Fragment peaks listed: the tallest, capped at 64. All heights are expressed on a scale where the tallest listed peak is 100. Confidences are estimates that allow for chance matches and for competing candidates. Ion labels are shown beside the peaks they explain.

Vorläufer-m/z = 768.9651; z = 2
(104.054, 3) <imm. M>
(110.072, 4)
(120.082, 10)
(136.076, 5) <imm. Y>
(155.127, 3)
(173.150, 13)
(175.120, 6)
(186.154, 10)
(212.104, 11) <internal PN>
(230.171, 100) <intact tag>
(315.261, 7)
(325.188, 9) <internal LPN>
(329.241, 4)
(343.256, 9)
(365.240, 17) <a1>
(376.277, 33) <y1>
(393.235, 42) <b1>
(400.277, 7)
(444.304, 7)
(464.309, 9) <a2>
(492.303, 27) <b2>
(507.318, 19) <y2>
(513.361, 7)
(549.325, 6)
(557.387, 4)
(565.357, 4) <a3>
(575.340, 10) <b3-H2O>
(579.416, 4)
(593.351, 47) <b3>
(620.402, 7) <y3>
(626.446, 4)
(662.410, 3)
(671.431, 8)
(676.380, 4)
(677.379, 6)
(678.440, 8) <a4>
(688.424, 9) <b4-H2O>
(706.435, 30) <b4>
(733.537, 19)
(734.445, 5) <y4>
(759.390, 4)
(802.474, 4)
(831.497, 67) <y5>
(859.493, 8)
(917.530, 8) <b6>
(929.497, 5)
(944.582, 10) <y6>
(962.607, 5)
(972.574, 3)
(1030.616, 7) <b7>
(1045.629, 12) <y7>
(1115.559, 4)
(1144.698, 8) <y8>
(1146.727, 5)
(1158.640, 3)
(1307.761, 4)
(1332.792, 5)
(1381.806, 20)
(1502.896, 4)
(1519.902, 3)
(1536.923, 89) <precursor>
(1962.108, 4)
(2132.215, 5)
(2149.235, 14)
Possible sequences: {"(tmt)-YVTLPNIMK(tmt)": 0.99}
Molecular formula: C66[13C]8H123N13[15N]2O17S | Precursor mass error: +0.3 ppm | Bonds covered: 8 of 8 | Protein: Electron transfer flavoprotein subunit beta (fixA, Q0KDG0) | Measured neutral mass: 1535.916 Da

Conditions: The analysed material came from Cupriavidus necator H16. Conditions of this sample: strain: H16; material: cells. The proteins were cleaved with trypsin. The measurements were made on Q Exactive. Processing: isotope clusters collapsed and converted to charge 1; other peaks left as measured.